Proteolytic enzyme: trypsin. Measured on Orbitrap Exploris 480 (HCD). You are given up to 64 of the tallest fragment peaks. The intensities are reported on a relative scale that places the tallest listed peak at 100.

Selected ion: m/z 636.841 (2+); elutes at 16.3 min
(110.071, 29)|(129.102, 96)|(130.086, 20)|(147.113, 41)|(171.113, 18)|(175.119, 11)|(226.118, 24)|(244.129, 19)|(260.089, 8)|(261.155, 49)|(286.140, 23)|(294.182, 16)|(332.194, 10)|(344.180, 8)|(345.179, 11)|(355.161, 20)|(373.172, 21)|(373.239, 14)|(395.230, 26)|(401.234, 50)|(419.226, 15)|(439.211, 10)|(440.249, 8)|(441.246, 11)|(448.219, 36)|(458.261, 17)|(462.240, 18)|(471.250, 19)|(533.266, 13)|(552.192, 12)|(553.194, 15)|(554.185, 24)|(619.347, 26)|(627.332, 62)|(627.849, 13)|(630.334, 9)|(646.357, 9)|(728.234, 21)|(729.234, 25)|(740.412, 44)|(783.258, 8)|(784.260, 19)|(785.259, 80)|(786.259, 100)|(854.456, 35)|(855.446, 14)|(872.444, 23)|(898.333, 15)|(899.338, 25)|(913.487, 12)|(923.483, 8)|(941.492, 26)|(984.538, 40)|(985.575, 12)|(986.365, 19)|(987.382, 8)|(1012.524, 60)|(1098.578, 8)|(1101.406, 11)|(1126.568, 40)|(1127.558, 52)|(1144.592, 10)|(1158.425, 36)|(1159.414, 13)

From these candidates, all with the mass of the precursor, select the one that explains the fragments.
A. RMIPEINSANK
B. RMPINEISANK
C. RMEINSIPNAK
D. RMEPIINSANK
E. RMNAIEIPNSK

A = RMIPEINSANK.

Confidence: near certain
Annotation: 147.113 y1; 261.155 y2; 332.194 y3; 419.226 y4; 533.266 y5; 646.357 y6; 872.444 y8; 401.234 b3; 627.332 b5; 740.412 b6; 854.456 b7; 941.492 b8; 471.250 b8++; 1012.524 b9; 1126.568 b10; 129.102 y1-H2O; 130.086 y1-NH3; 244.129 y2-NH3; 1098.578 y10-H2O; 923.483 b8-H2O; 462.240 b8-H2O++; 373.239 a3; 913.487 a8